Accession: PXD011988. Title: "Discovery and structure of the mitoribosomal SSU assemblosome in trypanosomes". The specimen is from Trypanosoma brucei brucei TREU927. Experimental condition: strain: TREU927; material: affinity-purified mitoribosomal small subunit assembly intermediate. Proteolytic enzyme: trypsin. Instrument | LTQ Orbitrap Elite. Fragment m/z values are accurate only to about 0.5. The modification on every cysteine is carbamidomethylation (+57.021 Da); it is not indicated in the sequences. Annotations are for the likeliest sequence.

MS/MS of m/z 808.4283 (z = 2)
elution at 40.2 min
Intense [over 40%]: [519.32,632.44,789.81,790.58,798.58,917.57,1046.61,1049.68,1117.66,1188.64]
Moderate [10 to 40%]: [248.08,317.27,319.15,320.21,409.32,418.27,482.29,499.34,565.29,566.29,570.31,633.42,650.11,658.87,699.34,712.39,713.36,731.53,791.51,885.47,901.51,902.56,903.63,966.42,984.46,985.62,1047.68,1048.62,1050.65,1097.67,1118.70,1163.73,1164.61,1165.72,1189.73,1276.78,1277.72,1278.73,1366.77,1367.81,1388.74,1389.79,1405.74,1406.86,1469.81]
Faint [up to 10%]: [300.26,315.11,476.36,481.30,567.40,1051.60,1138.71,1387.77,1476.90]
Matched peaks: y3 (317.27) | y4 (418.27) | y5 (519.32) | y6 (632.44) | y7 (731.53) | y9 (917.57) | y10 (1046.61) | y11 (1117.66) | y12 (1188.64) | y13++ (658.87) | b5 (499.34) | b6 (570.31) | b7 (699.34) | b9 (885.47) | b10 (984.46) | b11 (1097.67) | b15 (1469.81) | b5-H2O (481.30) | b5-NH3 (482.29) | b10-H2O (966.42) | b3 or y3-NH3 (300.26) | y6 iso1 (633.42) | b10 iso1 (985.62) | y10 iso1 (1047.68) | y11 iso1 (1118.70) | y12 iso1 (1189.73)
Shortlist:
* LADQAAEDAVLTTGIK - 99%
Mods: none
Theoretical neutral mass: 1614.8465 Da
Matched intensity: 48%
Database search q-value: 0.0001
Organism: Trypanosoma brucei
Neutral mass: 1614.842 Da